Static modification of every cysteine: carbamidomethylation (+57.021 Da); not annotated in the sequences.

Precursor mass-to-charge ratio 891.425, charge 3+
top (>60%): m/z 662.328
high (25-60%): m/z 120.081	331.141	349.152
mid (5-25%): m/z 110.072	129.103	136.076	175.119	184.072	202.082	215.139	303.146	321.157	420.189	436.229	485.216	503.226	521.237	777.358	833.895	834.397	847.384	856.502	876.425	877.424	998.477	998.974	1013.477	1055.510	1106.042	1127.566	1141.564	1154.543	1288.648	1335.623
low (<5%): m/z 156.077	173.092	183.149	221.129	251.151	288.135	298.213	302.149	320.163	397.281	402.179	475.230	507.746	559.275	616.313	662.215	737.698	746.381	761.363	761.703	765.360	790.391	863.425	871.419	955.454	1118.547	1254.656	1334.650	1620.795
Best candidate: (+43.01)-GTFSQLSELHCDKLHVDPENFR
Assignment confidence: good, 85%
Theoretical neutral mass: 2671.2449 Da
Cleavages seen: 12 of 21
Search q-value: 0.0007
Order not fixed by the main ion series: G1-T2, S4-L6, S7-L9, C11-D12, K13-L14, P18-E19, N20-F21
Labelled peaks: 110.072 = imm H; 120.081 = imm F; 175.119 = y(1); 184.072 = b(2)-H2O; 202.082 = b(2); 251.151 = internal LH; 321.157 = a(3); 331.141 = b(3)-H2O; 349.152 = b(3); 436.229 = y(3); 662.328 = y(5); 765.360 = y(12)++; 777.358 = y(6); 833.895 = y(13)++; 834.397 = y(13)++ 13C; 876.425 = y(7); 877.424 = y(7) 13C; 998.477 = y(16)++; 1013.477 = y(8); 1254.656 = y(10)

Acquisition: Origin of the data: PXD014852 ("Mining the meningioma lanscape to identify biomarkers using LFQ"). The origin of the sample is Homo sapiens. Sample conditions: material: brain tumor tissue; clinical group: meningioma. Proteolysis: trypsin. The measurements used Q Exactive as the mass spectrometer and HCD for fragmentation.